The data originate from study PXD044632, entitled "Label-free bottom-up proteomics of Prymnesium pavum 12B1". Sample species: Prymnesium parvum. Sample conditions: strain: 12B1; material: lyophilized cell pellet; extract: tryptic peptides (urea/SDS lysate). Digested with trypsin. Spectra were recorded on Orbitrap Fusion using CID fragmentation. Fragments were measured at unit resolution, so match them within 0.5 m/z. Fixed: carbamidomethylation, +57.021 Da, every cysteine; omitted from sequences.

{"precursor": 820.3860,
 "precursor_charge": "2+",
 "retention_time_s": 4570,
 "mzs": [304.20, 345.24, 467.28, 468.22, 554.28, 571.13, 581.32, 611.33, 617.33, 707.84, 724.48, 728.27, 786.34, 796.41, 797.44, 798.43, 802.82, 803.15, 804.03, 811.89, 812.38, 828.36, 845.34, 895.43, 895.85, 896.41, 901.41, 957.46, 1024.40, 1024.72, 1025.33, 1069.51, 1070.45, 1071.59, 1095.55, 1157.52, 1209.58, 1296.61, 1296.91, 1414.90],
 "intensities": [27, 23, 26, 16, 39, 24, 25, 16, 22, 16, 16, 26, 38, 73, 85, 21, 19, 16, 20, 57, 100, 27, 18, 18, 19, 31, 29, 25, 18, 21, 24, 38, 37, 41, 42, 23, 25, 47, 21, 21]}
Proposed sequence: CALSNAQVSELYER (90%)
Theoretical neutral mass: 1638.7672 Da | Mass error: -5.9 ppm | Explained intensity: 26% | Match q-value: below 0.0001 | Species: Prymnesium parvum | Precursor neutral mass: 1638.757 Da
Annotated peaks: p-NH3 2+ (812.38), y6 (796.41), y2 (304.20), y3 (467.28), b7-NH3 (728.27), b3 (345.24), b6 (617.33), y7 (895.43)